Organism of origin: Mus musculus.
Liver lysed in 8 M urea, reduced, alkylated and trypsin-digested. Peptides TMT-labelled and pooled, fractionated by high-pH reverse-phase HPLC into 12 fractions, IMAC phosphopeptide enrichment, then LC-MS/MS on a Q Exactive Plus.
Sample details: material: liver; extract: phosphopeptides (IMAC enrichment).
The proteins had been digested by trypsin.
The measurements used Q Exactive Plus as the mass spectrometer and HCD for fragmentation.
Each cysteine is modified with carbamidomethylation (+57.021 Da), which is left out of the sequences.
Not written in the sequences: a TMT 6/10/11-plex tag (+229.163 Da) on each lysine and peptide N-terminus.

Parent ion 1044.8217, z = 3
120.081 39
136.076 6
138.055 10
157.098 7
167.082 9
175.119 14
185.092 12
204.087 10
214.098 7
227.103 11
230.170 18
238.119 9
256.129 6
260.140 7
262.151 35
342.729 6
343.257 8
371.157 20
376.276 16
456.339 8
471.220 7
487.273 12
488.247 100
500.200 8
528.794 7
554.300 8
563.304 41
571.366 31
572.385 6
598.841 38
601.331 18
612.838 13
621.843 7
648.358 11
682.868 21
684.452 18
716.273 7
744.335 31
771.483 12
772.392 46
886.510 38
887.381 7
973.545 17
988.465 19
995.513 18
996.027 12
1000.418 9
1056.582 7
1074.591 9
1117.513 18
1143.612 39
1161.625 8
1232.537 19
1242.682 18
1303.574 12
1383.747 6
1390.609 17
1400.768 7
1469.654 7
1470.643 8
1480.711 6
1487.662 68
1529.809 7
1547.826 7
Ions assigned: y1 +R (175.12); y2 +S (262.15); y4 +PE (488.25); y5 +L (601.33); y7 +GN (772.39); y9 +TD (988.47); y10 +E (1117.51); y11 +D (1232.54); y12 +A (1303.57); y13 +S (1390.61); y14 +P (1487.66); y14++ (744.34); b1 +L (343.26); b2 +L (456.34); b3 +D (571.37); b4 +L (684.45); b5 +S (771.48); b6 +D (886.51); b7 +S (973.55); b8 +T (1074.59); y4-NH3 (471.22); y14-H2O (1469.65); y14-NH3 (1470.64); b8-H2O (1056.58); b9-H3PO4 (1143.61); b10-H3PO4 (1242.68); b12-H2O (1480.71); b13-H3PO4 (1547.83); int(PS-CO) (157.10); int(PS-H2O) (167.08); int(PS) (185.09); int(PE) (227.10); int(PSA-H2O) (238.12); int(PSA) (256.13); int(PSAD) (371.16); int(PSADE) (500.20); immonium F (120.08); cleaved tag (230.17)
Best candidate: LLDLSDSTS(ph)VASFPSADETDGNLPESR
Confidence in the match: medium, 65%
Other contenders: LLDLSDSTSVAS(ph)FPSADETDGNLPESR, very low, 25%; LLDLSDST(ph)SVASFPSADETDGNLPESR, very low, 10%
Species: Mus musculus; Precursor neutral mass: 3131.443 Da